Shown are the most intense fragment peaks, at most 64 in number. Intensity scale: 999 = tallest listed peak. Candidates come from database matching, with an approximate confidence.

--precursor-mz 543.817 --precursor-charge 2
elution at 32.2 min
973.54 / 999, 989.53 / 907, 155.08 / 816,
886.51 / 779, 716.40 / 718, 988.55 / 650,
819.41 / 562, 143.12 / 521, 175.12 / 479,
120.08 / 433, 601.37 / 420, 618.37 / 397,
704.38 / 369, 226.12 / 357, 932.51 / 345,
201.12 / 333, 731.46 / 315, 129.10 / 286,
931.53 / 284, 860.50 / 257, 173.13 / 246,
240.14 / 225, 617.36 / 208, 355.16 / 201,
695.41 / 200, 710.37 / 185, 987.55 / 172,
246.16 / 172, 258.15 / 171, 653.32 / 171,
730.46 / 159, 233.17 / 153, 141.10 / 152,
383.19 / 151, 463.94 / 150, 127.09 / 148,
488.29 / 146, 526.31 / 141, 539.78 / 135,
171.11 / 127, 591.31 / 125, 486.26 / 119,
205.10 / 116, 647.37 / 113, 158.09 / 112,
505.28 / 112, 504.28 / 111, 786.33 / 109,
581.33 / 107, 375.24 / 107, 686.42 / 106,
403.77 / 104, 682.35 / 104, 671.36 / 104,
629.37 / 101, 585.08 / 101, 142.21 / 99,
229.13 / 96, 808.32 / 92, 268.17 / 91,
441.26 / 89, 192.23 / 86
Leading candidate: ISGIDLLEAR [firm]
Modified residues: none | Calculated mass: 1085.6081 Da | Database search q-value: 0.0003 | Residues the ladder does not order: L7-E8
Fragment matches:
- y1, 175.12
- y2, 246.16
- y4, 488.29
- y5, 601.37
- y6, 716.40
- y8, 886.51
- y9, 973.54
- b2, 201.12
- b3, 258.15
- b5, 486.26
- y1-NH3, 158.09
- y2-NH3, 229.13
- b3-H2O, 240.14
- b6-H2O, 581.33
- a2, 173.13

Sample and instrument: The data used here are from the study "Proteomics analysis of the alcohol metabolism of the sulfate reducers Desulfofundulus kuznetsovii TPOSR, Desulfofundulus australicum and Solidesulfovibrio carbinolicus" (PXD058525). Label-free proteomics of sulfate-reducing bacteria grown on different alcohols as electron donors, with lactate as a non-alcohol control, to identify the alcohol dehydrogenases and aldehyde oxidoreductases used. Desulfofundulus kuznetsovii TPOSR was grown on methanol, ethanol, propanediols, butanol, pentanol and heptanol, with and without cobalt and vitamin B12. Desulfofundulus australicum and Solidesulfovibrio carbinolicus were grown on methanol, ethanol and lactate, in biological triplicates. Recorded for this sample: material: cells; genotype: wild type; treatment: electron donor: methanol; dose: 20 mM; medium: sulfate basal medium with cobalt and vitamin B12; time: mid-exponential phase. The digestion used trypsin. Instrument: Orbitrap Exploris 480, HCD.